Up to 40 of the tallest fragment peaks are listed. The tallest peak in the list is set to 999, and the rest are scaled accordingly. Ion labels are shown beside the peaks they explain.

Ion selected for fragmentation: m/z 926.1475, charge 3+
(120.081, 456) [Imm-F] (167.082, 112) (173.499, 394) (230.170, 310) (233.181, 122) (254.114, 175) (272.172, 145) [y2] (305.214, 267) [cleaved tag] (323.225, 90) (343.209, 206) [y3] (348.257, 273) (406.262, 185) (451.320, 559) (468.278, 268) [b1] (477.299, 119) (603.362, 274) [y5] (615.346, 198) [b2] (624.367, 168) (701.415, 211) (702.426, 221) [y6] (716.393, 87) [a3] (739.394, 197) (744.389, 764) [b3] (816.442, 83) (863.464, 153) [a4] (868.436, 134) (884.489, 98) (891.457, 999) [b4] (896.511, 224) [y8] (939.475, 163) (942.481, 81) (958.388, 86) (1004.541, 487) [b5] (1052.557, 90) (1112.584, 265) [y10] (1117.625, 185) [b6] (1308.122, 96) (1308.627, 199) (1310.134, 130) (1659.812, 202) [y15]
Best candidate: [+304.2071]-YFEFLLPSSFESEGHVFIAPR
Estimated confidence: 0.99
Chemical formula: C127[13C]7H191N27[15N]2O35
Calculated mass: 2775.4233 Da
Share of listed intensity explained: 57%
Backbone bonds with an ion: 12 of 20
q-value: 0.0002
Protein: Calcium voltage-gated channel auxiliary subunit alpha2delta 2 (Cacna2d2, A0A0G2K0J2)
Location: 665-685
Taxon: Rattus norvegicus
Order not fixed by the main ion series: P7-E11, S12-E13, G14-H15, F17-I18, P20-R21

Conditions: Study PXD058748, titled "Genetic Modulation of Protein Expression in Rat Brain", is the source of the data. Organism: Rattus norvegicus. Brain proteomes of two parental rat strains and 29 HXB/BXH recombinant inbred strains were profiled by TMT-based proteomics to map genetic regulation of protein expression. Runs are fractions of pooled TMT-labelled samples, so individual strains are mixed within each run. The sample: material: whole brain. Peptides were generated by digestion with trypsin. Note that the data were acquired on Orbitrap Fusion with HCD fragmentation.